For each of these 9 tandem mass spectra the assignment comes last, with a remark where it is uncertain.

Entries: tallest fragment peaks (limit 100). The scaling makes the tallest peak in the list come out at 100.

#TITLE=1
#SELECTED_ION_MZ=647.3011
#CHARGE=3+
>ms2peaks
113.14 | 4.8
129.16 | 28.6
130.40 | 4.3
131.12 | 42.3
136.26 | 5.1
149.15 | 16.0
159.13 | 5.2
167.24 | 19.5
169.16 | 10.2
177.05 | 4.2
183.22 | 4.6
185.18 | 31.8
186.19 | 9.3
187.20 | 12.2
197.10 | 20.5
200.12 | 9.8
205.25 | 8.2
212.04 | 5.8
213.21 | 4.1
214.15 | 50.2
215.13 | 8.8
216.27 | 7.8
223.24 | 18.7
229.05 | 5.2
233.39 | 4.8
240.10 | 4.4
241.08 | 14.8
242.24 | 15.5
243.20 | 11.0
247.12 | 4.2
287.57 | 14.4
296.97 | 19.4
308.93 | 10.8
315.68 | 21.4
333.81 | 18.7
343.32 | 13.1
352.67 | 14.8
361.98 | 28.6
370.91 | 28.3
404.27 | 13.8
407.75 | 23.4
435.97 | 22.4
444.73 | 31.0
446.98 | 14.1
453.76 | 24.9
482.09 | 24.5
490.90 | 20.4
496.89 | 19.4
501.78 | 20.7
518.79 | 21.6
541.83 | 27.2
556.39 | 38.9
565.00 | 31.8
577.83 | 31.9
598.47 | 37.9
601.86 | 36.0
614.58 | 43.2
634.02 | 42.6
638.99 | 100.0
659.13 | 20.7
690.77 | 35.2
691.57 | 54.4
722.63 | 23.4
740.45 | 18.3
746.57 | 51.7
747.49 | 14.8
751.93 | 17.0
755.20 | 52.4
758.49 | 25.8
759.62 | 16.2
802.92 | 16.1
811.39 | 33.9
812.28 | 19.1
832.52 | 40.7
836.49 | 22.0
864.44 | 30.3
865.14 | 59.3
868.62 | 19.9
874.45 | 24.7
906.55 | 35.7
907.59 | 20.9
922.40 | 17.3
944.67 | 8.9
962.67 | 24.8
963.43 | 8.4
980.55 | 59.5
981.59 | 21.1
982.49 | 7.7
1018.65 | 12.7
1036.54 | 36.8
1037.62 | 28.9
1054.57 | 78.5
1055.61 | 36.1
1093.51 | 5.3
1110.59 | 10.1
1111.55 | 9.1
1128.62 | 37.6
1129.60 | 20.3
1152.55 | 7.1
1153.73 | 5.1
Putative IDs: no confident match

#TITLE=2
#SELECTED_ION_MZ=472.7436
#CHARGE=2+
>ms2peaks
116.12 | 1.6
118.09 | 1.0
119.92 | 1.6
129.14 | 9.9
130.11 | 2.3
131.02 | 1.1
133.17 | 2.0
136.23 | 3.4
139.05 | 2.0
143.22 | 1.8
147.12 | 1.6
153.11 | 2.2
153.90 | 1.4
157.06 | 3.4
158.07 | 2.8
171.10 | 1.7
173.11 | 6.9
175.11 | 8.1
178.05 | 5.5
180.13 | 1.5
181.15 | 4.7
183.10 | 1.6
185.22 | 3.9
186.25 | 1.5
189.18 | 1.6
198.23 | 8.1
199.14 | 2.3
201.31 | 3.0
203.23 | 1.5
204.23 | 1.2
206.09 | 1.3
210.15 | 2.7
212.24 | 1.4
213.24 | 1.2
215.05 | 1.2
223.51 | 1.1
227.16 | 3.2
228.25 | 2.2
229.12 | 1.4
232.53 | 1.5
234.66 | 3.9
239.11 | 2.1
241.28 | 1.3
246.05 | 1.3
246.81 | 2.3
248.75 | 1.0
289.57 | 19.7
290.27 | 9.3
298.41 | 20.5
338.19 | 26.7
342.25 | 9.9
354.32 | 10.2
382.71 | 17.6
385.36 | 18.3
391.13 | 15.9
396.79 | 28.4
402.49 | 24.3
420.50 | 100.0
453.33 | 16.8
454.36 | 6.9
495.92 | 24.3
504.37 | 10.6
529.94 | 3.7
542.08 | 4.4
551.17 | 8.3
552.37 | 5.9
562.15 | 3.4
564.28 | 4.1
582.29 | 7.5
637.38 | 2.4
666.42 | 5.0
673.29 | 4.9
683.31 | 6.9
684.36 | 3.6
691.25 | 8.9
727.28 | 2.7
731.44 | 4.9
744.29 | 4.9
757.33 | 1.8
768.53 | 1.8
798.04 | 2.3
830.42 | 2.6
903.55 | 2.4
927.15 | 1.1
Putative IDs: no reliable match

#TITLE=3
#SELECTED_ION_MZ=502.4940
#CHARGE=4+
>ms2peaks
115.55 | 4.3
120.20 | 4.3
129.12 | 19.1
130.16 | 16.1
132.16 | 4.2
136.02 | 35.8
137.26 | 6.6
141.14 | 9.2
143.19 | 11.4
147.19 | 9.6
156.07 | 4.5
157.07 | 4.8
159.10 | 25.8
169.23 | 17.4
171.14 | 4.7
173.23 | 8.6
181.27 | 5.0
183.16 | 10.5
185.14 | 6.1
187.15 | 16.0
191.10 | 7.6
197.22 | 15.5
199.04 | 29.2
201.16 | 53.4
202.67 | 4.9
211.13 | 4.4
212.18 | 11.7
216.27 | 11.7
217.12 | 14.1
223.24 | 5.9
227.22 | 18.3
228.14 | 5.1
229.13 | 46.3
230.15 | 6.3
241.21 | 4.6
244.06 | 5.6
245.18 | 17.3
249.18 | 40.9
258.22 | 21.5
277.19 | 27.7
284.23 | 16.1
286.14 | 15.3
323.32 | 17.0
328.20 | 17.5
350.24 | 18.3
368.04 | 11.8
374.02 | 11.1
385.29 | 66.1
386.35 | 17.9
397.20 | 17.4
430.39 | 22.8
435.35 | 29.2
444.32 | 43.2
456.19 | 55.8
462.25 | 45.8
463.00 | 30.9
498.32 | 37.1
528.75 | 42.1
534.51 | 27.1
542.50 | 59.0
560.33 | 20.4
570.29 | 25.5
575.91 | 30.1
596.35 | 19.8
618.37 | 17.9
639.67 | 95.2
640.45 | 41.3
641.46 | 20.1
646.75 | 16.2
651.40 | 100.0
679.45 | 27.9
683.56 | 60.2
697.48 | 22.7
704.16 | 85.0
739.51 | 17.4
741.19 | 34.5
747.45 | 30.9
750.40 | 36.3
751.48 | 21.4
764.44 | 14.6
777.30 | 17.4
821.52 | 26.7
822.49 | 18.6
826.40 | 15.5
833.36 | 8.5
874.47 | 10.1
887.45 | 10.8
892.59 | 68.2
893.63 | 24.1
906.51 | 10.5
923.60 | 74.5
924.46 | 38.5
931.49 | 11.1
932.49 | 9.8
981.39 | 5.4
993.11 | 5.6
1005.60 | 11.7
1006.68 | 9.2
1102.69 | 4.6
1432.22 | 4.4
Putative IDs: no confident match

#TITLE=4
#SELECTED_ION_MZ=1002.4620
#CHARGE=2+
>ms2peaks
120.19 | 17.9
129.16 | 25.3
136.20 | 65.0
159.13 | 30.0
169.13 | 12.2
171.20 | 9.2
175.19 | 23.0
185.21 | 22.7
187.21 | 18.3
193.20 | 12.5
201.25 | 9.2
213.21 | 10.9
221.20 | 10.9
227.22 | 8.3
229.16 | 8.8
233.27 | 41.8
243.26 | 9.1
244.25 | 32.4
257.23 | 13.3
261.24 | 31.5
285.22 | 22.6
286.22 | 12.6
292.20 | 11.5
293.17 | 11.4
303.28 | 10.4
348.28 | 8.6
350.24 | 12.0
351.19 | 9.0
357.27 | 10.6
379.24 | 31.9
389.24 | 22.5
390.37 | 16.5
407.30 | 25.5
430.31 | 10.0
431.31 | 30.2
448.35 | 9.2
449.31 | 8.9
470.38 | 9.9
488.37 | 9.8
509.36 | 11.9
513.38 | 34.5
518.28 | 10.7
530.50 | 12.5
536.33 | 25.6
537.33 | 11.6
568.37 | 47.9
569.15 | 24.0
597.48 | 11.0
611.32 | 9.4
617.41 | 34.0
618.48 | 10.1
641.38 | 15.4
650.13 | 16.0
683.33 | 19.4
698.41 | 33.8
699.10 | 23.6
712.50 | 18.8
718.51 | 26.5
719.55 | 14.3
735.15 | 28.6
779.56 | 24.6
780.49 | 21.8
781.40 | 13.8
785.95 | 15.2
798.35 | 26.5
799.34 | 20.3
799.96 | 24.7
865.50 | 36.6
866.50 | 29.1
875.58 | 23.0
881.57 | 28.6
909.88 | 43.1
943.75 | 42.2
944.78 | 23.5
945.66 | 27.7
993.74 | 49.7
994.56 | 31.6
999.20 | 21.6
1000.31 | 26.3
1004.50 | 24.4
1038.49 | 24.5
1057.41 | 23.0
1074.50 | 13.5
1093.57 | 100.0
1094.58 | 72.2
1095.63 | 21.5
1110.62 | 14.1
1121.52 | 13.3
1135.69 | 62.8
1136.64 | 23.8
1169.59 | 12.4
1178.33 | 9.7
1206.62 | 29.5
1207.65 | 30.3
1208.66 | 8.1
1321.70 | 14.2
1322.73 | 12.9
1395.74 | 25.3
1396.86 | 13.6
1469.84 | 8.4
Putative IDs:
  DAGYEFDIC[+125.0477]FTSVQKR, probability 90%
Identified fragments:
* 1093.57 = y8
* 1094.58 = y8 iso1
* 136.20 = imm Y
* 993.74 = precursor-H2O²⁺
* 909.88 = y14²⁺
* 865.50 = y7
* 513.38 = y4-NH3
* 617.41 = y5
* 244.25 = b3
* 431.31 = y3
* 159.13 = a2
* 1206.62 = y9
* 798.35 = b7
* 718.51 = y6
* 536.33 = b5
* 407.30 = b4
* 175.19 = y1
* 285.22 = y2-H2O
* 389.24 = b4-H2O
* 683.33 = b6
* 187.21 = b2
* 120.19 = imm F
* 719.55 = y6 iso1
* 1321.70 = y10
* 1121.52 = b9-H2O
* 1322.73 = y10 iso1
* 530.50 = y4
* 169.13 = b2-H2O
* 537.33 = b5 iso1
* 518.28 = b5-H2O
* 303.28 = y2
* 618.48 = y5 iso1

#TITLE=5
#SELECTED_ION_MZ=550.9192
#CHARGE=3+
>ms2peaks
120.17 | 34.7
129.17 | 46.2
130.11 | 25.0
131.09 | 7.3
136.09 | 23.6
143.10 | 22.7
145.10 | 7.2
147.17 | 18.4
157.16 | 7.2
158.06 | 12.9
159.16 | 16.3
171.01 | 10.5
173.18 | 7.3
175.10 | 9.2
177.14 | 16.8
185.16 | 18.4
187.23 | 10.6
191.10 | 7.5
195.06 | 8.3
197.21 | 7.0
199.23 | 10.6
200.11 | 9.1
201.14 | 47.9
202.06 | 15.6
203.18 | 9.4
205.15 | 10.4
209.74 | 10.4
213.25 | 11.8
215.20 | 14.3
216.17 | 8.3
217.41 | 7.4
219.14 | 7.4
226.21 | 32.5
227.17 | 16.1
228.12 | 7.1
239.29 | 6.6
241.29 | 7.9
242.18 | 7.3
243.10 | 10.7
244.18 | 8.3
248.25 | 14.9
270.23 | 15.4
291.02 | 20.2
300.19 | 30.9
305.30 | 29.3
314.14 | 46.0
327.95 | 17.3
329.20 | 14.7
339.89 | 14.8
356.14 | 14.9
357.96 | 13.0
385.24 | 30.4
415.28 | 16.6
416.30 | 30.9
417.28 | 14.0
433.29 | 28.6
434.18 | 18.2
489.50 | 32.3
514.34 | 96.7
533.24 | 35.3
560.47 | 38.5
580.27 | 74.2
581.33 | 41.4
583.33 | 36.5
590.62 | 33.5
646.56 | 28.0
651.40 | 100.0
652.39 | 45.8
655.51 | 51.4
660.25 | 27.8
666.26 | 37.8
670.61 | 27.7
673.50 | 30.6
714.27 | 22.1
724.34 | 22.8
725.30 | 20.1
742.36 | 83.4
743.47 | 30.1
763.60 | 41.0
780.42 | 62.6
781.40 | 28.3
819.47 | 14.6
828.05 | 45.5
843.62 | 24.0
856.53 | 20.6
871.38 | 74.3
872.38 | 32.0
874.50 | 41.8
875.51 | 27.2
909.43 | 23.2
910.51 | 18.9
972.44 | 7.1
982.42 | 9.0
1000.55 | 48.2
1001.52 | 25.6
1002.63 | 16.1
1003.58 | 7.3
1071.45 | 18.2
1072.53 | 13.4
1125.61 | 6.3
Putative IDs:
  RLDEC[+125.0477]EEAFQGTK, probability 90%
Identified fragments:
* 651.40 = y6
* 514.34 = b4
* 742.36 = b5
* 871.38 = b6
* 580.27 = y5
* 780.42 = y7
* 1000.55 = b7
* 129.17 = a1 or y1-H2O
* 652.39 = y6 iso1
* 120.17 = imm F
* 872.38 = b6 iso1
* 385.24 = b3
* 743.47 = b5 iso1
* 305.30 = y3
* 433.29 = y4
* 781.40 = y7 iso1
* 1001.52 = b7 iso1
* 909.43 = y8
* 724.34 = b5-H2O
* 147.17 = y1
* 1071.45 = b8
* 415.28 = y4-H2O
* 270.23 = b2
* 248.25 = y2
* 1072.53 = b8 iso1
* 982.42 = b7-H2O
* 972.44 = a7

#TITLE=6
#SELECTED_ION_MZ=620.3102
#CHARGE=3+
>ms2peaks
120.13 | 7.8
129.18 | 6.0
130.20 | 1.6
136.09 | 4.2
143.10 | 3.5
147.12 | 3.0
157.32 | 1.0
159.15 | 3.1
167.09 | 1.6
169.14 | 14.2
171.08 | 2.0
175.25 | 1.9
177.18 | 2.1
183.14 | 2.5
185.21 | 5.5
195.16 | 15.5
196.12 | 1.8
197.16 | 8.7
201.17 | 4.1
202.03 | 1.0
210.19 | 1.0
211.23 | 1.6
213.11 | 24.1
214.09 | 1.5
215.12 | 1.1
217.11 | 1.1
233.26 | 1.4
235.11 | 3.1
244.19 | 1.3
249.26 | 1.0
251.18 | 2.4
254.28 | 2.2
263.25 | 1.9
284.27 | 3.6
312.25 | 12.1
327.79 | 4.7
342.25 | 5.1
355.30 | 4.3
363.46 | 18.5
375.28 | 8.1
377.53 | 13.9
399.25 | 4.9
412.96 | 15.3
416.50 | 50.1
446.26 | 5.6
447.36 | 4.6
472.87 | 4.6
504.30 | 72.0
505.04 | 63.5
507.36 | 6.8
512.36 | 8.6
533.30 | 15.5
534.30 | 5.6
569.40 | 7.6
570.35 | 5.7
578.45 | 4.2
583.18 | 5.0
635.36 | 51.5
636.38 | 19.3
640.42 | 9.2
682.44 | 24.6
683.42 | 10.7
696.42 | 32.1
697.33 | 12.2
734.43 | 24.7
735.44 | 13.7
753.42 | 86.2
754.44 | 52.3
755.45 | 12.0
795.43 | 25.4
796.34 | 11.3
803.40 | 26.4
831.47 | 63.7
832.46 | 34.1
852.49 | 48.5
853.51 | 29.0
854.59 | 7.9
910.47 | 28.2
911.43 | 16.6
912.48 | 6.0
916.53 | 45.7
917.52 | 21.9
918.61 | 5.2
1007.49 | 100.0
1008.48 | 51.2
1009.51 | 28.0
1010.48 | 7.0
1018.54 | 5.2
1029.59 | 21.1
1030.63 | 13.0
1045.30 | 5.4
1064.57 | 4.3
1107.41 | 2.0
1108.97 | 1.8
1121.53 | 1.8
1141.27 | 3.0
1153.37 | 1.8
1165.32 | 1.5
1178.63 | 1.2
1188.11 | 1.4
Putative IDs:
  GFGHIGIAVPDVYSAC[+125.0477]K, probability 90%
Identified fragments:
* 1007.49 = y8
* 753.42 = b8
* 504.30 = y8²⁺
* 754.44 = b8 iso1
* 1008.48 = y8 iso1
* 852.49 = b9
* 696.42 = y5
* 853.51 = b9 iso1
* 910.47 = y7
* 795.43 = y6
* 682.44 = b7
* 911.43 = y7 iso1
* 533.30 = y4
* 377.53 = b8²⁺
* 697.33 = y5 iso1
* 796.34 = y6 iso1
* 683.42 = b7 iso1
* 512.36 = b5
* 375.28 = y2
* 120.13 = imm F
* 569.40 = b6
* 129.18 = y1-H2O
* 534.30 = y4 iso1
* 446.26 = y3
* 399.25 = b4
* 1064.57 = b11
* 136.09 = imm Y
* 147.12 = y1
* 177.18 = a2

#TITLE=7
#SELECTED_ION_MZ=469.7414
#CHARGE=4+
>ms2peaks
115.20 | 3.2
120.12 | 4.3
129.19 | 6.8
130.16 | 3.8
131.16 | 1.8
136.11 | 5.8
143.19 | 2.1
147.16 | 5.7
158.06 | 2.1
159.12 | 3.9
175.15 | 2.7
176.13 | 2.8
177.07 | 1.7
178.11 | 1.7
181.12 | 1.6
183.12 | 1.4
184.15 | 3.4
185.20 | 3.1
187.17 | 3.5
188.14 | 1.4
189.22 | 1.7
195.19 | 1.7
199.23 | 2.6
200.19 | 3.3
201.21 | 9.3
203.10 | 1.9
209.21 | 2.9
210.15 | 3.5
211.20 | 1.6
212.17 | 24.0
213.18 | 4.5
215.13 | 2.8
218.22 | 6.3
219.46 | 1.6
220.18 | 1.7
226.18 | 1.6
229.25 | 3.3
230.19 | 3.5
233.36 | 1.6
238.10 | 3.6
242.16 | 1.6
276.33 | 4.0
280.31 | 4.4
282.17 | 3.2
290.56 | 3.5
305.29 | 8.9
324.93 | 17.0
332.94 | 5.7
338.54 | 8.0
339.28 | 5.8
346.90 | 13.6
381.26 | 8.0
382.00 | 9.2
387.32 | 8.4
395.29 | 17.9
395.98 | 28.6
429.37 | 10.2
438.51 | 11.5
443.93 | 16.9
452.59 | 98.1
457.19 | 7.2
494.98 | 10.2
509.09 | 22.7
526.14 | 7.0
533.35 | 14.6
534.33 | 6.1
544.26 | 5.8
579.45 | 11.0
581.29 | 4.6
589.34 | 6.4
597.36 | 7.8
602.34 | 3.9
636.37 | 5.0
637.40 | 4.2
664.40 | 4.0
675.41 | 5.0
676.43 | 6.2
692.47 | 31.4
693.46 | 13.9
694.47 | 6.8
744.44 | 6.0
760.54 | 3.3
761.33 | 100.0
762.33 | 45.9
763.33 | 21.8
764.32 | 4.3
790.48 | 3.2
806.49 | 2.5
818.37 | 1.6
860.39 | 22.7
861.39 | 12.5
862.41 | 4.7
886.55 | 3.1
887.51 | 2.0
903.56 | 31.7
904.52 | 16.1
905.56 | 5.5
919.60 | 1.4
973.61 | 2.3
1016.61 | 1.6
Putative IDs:
  KAHEILPNLVC[+125.0477]C[+125.0477]SAK, probability 90%
Identified fragments:
* 761.33 = y5
* 452.59 = b8²⁺
* 762.33 = y5 iso1
* 903.56 = b8
* 692.47 = b6
* 509.09 = b9²⁺
* 860.39 = y6
* 395.29 = b7²⁺
* 904.52 = b8 iso1
* 533.35 = y4
* 693.46 = b6 iso1
* 346.90 = b6²⁺
* 861.39 = y6 iso1
* 579.45 = b5
* 201.21 = y2-NH3
* 305.29 = y3
* 381.26 = y5²⁺
* 129.19 = y1-H2O
* 218.22 = y2
* 534.33 = y4 iso1
* 544.26 = y8²⁺
* 147.16 = y1
* 675.41 = b6-NH3
* 973.61 = y7
* 1016.61 = b9

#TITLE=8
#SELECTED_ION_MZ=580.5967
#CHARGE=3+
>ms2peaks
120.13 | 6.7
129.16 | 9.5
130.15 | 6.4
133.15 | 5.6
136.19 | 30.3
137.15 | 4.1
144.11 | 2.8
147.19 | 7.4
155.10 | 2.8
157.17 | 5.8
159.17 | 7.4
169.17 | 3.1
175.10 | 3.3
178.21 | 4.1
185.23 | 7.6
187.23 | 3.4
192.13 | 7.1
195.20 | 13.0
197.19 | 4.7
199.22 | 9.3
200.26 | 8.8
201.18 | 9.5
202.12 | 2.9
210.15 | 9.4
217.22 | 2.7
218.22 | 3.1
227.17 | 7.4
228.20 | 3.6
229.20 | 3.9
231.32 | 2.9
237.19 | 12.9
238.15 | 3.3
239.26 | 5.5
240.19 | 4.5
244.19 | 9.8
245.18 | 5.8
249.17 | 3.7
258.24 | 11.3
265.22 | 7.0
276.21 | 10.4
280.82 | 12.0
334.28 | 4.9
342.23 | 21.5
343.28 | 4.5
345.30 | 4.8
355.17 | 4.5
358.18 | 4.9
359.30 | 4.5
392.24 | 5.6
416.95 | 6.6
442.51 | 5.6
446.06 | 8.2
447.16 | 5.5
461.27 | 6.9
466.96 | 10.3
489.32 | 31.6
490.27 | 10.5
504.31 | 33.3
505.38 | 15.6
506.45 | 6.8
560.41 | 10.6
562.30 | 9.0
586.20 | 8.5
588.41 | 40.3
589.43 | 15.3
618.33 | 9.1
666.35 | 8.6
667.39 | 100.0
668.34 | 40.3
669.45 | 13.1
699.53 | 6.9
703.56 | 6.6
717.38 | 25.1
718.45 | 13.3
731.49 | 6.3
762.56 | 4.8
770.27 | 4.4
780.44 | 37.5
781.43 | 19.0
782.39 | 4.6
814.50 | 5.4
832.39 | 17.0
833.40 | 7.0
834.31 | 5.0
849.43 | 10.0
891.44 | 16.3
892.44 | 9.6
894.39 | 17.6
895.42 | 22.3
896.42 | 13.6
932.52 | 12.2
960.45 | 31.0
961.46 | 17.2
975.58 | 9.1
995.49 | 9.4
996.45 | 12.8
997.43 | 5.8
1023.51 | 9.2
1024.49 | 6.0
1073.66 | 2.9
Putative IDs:
  GHFFVEDQIYC[+125.0477]EK, probability 90%
Identified fragments:
* 667.39 = y4
* 588.41 = b5
* 668.34 = y4 iso1
* 780.44 = y5
* 504.31 = y3
* 489.32 = b4
* 960.45 = b8
* 136.19 = imm Y
* 717.38 = b6
* 342.23 = b3
* 781.43 = y5 iso1
* 961.46 = b8 iso1
* 832.39 = b7
* 891.44 = y6-NH3
* 589.43 = b5 iso1
* 718.45 = b6 iso1
* 195.20 = b2
* 258.24 = y2-H2O
* 560.41 = a5
* 490.27 = b4 iso1
* 276.21 = y2
* 892.44 = y6-NH3 iso1
* 129.16 = y1-H2O
* 1023.51 = y7
* 147.19 = y1
* 833.40 = b7 iso1
* 120.13 = imm F
* 416.95 = b7²⁺
* 1024.49 = y7 iso1
* 1073.66 = b9

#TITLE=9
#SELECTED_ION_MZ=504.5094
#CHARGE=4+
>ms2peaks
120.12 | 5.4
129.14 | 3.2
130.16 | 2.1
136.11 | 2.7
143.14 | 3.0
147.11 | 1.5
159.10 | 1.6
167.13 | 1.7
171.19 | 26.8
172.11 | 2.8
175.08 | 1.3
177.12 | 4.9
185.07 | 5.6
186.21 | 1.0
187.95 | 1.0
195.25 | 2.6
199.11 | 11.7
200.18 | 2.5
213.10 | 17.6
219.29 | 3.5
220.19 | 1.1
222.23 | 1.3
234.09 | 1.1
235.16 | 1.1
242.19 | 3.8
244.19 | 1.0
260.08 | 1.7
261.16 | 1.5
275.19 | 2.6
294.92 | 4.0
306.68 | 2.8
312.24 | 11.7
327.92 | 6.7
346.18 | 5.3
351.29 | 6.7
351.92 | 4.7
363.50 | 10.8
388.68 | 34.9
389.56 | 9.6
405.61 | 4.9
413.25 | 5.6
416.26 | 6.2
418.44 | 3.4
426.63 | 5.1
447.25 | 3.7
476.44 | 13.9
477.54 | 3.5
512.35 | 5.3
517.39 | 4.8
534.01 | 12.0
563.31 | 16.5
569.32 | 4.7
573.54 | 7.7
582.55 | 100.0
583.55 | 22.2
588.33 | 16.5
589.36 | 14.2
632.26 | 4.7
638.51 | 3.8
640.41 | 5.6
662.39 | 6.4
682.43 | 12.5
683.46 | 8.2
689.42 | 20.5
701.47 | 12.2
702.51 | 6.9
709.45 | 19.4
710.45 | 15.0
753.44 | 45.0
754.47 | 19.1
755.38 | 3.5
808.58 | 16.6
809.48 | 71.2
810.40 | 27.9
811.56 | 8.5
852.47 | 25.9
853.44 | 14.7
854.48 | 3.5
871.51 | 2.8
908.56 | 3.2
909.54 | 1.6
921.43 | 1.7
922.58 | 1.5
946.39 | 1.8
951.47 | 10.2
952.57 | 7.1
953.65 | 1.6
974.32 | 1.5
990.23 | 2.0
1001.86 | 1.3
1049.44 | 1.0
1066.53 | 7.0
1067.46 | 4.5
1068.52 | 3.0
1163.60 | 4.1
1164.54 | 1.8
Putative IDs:
  GFGHIGIAVPDVYSAC[+125.0477]KR, probability 90%
Identified fragments:
* 582.55 = b12²⁺ or y9²⁺
* 753.44 = b8
* 388.68 = y9³⁺
* 852.47 = y6
* 689.42 = y5
* 754.47 = b8 iso1
* 853.44 = y6 iso1
* 476.44 = y7²⁺
* 682.43 = b7
* 534.01 = y8²⁺ or y14-H2O³⁺
* 951.47 = y7
* 952.57 = y7 iso1
* 1066.53 = y8
* 120.12 = imm F
* 512.35 = b5
* 177.12 = a2
* 569.32 = b6
* 1067.46 = y8 iso1
* 136.11 = imm Y

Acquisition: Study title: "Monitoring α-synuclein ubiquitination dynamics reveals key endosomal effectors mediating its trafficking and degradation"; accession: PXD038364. organism=Homo sapiens. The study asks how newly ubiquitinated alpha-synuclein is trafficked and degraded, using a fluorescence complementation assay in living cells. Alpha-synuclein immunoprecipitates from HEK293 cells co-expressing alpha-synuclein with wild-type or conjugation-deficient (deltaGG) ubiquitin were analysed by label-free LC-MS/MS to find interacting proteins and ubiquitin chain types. Digestion: trypsin. The fragment scans are low resolution (about ±0.5 m/z).